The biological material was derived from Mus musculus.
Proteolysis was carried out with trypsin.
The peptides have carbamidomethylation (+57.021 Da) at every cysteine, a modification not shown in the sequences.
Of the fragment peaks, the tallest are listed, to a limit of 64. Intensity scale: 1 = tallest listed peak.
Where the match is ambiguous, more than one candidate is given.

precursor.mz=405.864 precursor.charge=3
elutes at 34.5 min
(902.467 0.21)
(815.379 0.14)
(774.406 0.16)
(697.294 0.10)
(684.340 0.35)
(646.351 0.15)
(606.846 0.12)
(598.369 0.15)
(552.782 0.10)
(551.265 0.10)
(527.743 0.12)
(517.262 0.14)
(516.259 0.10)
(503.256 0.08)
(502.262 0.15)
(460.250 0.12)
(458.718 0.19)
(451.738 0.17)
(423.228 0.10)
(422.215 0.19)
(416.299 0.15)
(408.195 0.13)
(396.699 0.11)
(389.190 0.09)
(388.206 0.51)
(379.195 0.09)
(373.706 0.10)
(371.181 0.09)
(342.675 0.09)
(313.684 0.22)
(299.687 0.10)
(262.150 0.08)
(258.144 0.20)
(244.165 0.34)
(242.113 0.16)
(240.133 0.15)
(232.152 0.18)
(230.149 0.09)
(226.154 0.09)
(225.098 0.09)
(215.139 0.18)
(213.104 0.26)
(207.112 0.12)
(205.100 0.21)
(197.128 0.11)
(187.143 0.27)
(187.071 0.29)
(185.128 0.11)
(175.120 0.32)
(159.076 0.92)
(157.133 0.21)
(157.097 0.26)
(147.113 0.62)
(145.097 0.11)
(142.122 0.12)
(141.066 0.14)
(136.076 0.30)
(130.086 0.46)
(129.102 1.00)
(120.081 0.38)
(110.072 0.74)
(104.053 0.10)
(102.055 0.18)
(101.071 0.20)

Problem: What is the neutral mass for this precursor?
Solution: M = (m/z − 1.00728) × 3 = 1214.570 Da.

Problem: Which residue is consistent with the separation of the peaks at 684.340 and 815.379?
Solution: The difference is 131.039, which corresponds to methionine (M), residue mass 131.040.

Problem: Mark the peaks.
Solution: 147.113 y1 +K; 460.250 y4 +NAQ; 684.340 y6 +SH; 342.675 y6^2+; 815.379 y7 +M; 408.195 y7^2+; 458.718 y8^2+ +T; 187.071 b2 +DA; 129.102 y1-H2O; 130.086 y1-NH3; 258.144 y2-NH3; 159.076 a2; 101.071 Q immonium; 104.053 M immonium; 110.072 H immonium

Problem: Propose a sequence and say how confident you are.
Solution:
  DALTMSHNAQK | 99%

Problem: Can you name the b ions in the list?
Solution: b2.

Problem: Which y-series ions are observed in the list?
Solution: y1, y4, y6, y7 and y8.

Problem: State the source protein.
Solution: Transmembrane protein 177 (Tmem177, Q8BPE4), residues 141 to 151.

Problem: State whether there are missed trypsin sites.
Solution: The peptide contains none.